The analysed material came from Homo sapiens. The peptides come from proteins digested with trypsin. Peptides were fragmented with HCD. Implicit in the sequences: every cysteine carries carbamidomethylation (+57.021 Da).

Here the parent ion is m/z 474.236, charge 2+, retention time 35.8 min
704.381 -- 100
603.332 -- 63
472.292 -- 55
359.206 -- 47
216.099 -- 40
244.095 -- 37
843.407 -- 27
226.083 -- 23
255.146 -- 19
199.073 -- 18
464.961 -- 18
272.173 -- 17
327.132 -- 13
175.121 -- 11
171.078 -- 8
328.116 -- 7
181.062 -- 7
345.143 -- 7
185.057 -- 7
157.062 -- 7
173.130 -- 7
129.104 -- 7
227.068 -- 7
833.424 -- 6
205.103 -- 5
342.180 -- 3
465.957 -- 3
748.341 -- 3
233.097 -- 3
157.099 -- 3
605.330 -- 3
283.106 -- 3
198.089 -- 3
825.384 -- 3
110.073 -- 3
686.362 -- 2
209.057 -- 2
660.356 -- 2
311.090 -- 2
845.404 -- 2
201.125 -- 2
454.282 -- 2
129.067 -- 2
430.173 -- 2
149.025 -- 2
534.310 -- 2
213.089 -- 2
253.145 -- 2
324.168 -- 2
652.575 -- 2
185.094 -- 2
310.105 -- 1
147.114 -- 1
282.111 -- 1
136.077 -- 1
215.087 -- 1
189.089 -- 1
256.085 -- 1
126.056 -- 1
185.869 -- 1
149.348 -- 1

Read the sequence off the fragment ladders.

The neutral mass calculated from the precursor m/z 474.236 and charge 2+ is 946.457 Da.

y ladder, starting at 19.018 for water plus a proton, read from the C-terminus:
y1 175.121: +156.103 = R
y2 272.173: +97.052 = P
y3 359.206: +87.033 = S
y4 472.292: +113.086 = L/I
y5 603.332: +131.040 = M
y6 704.381: +101.049 = T
y7 833.424: +129.043 = E
From the final y ion to the full peptide (MH+): 114.04 = N

Reading the b ions from the N-terminus, with a proton (1.007) as the start:
b2 244.095: +243.088 = maybe D + Q, or E + N, or G + W; order not shown
b3 345.143: +101.048 = T

The peptide in the match is NETMLSPR, at 946.454 Da by calculation. These steps cannot tell L from I.

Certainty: high, 99%
Ion assignments:
mz,ion
175.121,y1
272.173,y2
359.206,y3
472.292,y4
603.332,y5
704.381,y6
833.424,y7
244.095,b2
345.143,b3
255.146,y2-NH3
342.180,y3-NH3
454.282,y4-H2O
226.083,b2-H2O
227.068,b2-NH3
327.132,b3-H2O
328.116,b3-NH3
216.099,a2
157.099,SP-CO internal
173.130,LS-CO internal
185.094,SP internal
201.125,LS internal
205.103,TM-CO internal
215.087,TM-H2O internal
233.097,TM internal